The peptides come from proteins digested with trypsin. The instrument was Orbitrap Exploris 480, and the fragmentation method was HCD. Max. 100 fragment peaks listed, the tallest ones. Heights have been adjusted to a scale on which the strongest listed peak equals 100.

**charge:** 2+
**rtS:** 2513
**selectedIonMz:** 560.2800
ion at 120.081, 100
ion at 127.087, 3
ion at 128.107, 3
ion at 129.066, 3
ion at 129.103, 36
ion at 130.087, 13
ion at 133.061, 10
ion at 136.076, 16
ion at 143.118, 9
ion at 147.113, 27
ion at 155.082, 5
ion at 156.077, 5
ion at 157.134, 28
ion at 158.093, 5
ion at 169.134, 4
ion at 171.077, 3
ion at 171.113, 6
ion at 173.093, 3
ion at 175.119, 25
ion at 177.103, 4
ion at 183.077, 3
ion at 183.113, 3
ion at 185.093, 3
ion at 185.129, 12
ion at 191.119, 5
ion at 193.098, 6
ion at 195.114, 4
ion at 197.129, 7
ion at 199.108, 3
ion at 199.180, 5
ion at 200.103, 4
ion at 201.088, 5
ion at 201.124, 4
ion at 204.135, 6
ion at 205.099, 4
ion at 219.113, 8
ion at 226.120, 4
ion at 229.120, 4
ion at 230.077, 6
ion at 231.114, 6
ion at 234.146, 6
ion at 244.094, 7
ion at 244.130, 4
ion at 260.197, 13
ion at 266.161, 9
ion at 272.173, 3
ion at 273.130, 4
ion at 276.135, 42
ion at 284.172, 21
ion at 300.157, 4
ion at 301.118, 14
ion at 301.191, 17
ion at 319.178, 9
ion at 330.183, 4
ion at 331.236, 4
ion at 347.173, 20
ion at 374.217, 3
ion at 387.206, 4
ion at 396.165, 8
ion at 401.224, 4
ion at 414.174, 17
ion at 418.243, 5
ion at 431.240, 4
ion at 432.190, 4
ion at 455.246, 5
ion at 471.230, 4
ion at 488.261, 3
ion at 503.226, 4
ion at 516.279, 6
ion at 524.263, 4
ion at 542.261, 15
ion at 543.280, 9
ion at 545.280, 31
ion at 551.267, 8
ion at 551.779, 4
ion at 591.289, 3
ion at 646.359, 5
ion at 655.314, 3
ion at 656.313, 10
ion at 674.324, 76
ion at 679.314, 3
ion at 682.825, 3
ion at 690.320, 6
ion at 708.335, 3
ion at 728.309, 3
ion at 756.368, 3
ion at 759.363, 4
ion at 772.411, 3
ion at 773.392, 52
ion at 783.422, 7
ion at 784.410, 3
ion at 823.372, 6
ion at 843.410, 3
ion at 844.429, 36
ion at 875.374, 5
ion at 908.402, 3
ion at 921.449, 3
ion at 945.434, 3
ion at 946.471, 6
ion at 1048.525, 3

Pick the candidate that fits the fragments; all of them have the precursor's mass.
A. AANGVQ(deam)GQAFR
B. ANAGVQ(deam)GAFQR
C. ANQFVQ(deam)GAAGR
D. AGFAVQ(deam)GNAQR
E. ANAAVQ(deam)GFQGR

Answer: D
Match counts for b and y ions: 4 for A, 4 for B, 6 for C, 11 for D and 4 for E.

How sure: secure
Peak labels:
  120.081 F immonium
  129.066 b2
  143.118 internal-AV-28
  158.093 y1-17
  171.113 internal-AV
  175.119 y1
  177.103 internal-GF-28
  191.119 internal-FA-28
  200.103 internal-AQ
  201.124 internal-VQ(deam)-28
  205.099 internal-GF
  219.113 internal-FA
  229.120 internal-VQ(deam)
  276.135 b3
  300.157 internal-AVQ(deam)
  319.178 a4
  347.173 b4
  374.217 y3
  471.230 y4-17
  488.261 y4
  545.280 y5
  674.324 y6
  756.368 y7-17
  773.392 y7
  844.429 y8
  1048.525 y10